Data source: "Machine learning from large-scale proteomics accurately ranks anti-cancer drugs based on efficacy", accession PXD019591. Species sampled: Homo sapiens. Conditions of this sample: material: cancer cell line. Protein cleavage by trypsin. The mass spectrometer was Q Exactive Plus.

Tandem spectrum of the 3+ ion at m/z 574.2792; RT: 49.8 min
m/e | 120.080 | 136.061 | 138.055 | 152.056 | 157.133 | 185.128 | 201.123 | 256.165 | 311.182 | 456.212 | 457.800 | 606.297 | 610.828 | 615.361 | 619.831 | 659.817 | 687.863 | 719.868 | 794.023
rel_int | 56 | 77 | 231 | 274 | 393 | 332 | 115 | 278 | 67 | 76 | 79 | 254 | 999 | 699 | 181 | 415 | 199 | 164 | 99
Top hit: ALAM[+15.9949]PGRPES[+79.9663]PPVFR, 90%
Mods: oxidation on M4 and phosphorylation on S10 | Formula: C73H118N21O23PS | Precursor error: -0.6 ppm | Matched intensity: 68% | Bond coverage: 4 of 14 | Source protein: KN motif and ankyrin repeat domain-containing protein 2 (KANK2, Q63ZY3) | Location: 366-380 | Organism: Homo sapiens | Observed mass: 1719.816 Da | Order taken from the database: A1-L2, P5-S10, P11-R15
Peak annotations: 615.361 -> y5; 659.817 -> y11++; 185.128 -> b2; 256.165 -> b3; 610.828 -> y11-H3PO4++; 719.868 -> y13-H3PO4++; 157.133 -> a2; 311.182 -> internal PGR; 120.080 -> immonium F